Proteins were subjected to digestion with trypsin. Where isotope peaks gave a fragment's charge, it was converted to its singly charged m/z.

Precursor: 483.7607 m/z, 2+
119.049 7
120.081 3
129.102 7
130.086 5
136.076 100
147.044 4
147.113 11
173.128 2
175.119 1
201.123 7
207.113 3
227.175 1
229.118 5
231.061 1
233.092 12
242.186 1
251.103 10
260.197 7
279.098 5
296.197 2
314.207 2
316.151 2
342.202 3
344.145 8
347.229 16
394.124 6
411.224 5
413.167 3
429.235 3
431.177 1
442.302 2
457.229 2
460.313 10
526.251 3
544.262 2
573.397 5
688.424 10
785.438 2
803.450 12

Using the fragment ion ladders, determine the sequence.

Charge 2+ and m/z 483.7607 put the neutral mass of the precursor at 965.507 Da.

The y-ion series, read from the C-terminus, with a start of 19.018 (water plus a proton):
y1 147.113: +128.095 = K
y2 260.197: +113.084 = L/I
y3 347.229: +87.032 = S
y4 460.313: +113.084 = L/I
y5 573.397: +113.084 = L/I
y6 688.424: +115.027 = D
y7 803.450: +115.026 = D
Step from the final y ion to the whole peptide (MH+): 163.06 = Y

For the b series, read from the N-terminus and start from a proton (1.007):
b2 279.098: +278.091 = a gap that may be D + Y, or F + M, or M + M(+15.99) (this step gives no order)
b3 394.124: +115.026 = D

It matches YDDILSLK, which is 965.507 Da by calculation. These steps cannot tell L from I.

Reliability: almost certain
Matched peaks:
  147.113 y1
  260.197 y2
  347.229 y3
  460.313 y4
  573.397 y5
  688.424 y6
  803.450 y7
  279.098 b2
  394.124 b3
  129.102 y1-H2O
  130.086 y1-NH3
  242.186 y2-H2O
  442.302 y4-H2O
  785.438 y7-H2O
  251.103 a2
  173.128 LS-CO internal
  201.123 LS internal
  227.175 IL internal
  229.118 DI internal
  231.061 DD internal
  296.197 ILS-H2O internal
  314.207 ILS internal
  342.202 DIL internal
  344.145 DDI internal
  429.235 DILS internal
  457.229 DDIL internal
  136.076 imm. Y